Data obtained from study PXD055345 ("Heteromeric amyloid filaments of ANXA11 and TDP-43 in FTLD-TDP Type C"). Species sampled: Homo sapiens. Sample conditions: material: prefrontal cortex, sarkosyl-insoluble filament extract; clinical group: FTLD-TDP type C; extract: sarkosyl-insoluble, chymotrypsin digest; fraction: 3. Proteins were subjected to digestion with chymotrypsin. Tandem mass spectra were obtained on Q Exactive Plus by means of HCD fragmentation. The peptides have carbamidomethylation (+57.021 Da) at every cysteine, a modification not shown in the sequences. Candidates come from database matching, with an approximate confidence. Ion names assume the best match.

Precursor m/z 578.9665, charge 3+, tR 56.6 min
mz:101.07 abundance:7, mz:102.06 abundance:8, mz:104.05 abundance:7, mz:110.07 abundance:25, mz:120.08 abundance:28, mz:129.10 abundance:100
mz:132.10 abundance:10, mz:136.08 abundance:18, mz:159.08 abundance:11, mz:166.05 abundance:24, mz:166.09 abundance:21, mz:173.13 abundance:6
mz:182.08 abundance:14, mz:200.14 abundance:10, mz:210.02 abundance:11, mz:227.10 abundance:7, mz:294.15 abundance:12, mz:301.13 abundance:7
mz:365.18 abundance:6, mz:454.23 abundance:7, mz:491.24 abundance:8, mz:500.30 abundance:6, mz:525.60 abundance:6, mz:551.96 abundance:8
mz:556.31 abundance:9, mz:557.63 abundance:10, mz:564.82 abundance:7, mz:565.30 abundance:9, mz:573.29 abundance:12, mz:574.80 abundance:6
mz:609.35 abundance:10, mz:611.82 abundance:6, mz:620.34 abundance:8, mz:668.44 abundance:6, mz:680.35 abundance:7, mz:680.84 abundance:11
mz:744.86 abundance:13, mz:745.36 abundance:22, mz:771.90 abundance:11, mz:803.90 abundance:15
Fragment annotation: 166.05 -> y1; 294.15 -> y2; 365.18 -> y3; 803.90 -> y14(2+); 556.31 -> b10(2+); 620.34 -> b11(2+); 102.06 -> y1-CH4SO; 771.90 -> y14-CH4SO(2+); 227.10 -> b2-NH3; 611.82 -> b11-NH3(2+); 557.63 -> prec-CH4SO(3+); 573.29 -> prec-NH3(3+); 101.07 -> imm. Q; 104.05 -> imm. M
Match: KDVDRIVGLDQMAKM[+15.9949] (prob. 0.90)
PTMs: oxidation on M15; Chemical formula: C72H127N21O24S2; Matched intensity: 27%; Protein match: Myosin-11 (MYH11, P35749); Position in protein: 620-634; Organism: Homo sapiens; Observed mass: 1733.878 Da; Specificity: one end was not made by the enzyme